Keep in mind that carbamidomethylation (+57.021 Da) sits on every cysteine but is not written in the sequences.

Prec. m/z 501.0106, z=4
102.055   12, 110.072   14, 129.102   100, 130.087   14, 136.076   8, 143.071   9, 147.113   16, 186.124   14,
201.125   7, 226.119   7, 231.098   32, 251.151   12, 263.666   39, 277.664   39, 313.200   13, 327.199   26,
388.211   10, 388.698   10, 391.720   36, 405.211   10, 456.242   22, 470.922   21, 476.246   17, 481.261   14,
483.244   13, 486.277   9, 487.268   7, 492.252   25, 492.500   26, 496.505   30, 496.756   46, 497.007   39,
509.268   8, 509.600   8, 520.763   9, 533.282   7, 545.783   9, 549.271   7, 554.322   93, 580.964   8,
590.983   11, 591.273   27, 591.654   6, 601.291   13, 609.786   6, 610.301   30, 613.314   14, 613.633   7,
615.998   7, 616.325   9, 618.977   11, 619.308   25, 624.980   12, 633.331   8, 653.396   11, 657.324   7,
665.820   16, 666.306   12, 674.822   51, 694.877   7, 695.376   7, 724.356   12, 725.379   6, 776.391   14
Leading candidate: LRFHVEEEGKGKDASGNK
Probability correct: 0.99
Close rivals: none in contention
Molecular formula: C85H137N27O29
Theoretical neutral mass: 2000.0076 Da
Mass error: +2.9 ppm
Explained intensity: 72%
Bond coverage: 12 of 17
Organism: Homo sapiens
Residues the ladder does not order: L1-H4, G11-K12, S15-G16
Peak annotations:
y1-H2O: 129.102
b4: 554.322
y13++: 674.822
p-NH3++++: 496.756
b4++: 277.664
p-NH3++++ iso1: 497.007
b6++: 391.720
y12++: 610.301
p-H2O++++: 496.505
y6: 591.273
b5++: 327.199
b7++: 456.242
b12+++: 470.922
y5: 476.246
y13-H2O++: 665.820
y1: 147.113
Imm-H: 110.072
internal-GK: 186.124
b10++: 613.314
y8: 776.391
y10++: 481.261
y1-NH3: 130.087
y14+++: 483.244
y12-H2O++: 601.291
Imm-E: 102.055
y13-NH3++: 666.306
y14++: 724.356
b17+++: 618.977
b5: 653.396
y4: 405.211
y8++: 388.698
y11++: 545.783
b8++: 520.763
b16+++: 580.964
b13+++ iso1: 509.600
b13+++: 509.268
b9++: 549.271

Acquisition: The sample derives from Homo sapiens. Sample details: genotype: wild type. Keep in mind that nobody digested this sample with a protease before measuring it. Data acquired on Orbitrap Exploris 480.